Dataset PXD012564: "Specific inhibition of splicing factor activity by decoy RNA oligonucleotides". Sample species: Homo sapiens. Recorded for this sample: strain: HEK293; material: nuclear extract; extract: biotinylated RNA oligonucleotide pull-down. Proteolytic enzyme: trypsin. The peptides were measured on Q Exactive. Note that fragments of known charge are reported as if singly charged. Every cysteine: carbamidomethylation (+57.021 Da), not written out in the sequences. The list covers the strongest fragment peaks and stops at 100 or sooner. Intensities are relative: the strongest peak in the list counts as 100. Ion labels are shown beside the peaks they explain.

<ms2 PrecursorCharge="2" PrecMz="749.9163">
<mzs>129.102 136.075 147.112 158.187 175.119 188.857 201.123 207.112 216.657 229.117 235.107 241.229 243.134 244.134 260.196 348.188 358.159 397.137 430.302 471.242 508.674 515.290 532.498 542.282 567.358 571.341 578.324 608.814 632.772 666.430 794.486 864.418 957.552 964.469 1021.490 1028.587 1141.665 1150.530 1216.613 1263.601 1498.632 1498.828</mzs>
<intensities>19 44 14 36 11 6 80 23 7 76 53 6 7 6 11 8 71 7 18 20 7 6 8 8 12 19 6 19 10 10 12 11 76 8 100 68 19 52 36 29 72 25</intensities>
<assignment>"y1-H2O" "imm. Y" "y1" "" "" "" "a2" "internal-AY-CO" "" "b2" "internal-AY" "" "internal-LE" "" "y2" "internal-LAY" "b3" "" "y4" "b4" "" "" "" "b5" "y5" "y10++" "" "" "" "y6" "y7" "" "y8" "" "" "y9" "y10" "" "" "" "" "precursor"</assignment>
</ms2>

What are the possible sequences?
1. DLELAYQVHGLLK (0.99)

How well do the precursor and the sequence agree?
The theoretical value, m/z 749.9168, yields a relative error of -0.7 ppm.

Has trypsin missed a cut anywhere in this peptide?
No missed cleavages.

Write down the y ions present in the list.
y1, y2, y4, y5, y6, y7, y8, y9 and y10.